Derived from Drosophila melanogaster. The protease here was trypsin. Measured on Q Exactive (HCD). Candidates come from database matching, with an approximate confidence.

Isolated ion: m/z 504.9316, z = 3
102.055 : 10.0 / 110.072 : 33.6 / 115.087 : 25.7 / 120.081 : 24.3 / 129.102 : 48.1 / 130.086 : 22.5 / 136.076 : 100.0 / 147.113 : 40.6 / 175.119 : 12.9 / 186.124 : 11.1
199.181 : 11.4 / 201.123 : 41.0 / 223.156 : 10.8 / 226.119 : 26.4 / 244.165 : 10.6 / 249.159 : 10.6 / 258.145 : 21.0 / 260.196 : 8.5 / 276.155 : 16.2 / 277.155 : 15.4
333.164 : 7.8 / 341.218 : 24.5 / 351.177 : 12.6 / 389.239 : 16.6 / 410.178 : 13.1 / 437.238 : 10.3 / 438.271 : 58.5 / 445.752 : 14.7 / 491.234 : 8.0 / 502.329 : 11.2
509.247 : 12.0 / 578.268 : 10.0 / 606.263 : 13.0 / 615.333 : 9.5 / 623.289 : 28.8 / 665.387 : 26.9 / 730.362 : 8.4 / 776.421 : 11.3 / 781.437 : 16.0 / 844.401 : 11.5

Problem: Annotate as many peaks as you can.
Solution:
ion	m/z
y1	147.113
y2	276.155
y3	389.239
y5	665.387
y7 2+	445.752
b3	351.177
b5	509.247
b6	623.289
y1-H2O	129.102
y1-NH3	130.086
y2-H2O	258.145
y6-NH3	776.421
y7-NH3 2+	437.238
b3-H2O	333.164
b5-H2O	491.234
b6-NH3	606.263
a2	186.124
internal PQ	226.119
internal YL-CO	249.159
internal YL	277.155
internal HGTN	410.178
immonium E	102.055
immonium H	110.072
immonium Y	136.076

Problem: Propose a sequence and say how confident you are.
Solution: NVHGTNPQYLIEK [secure]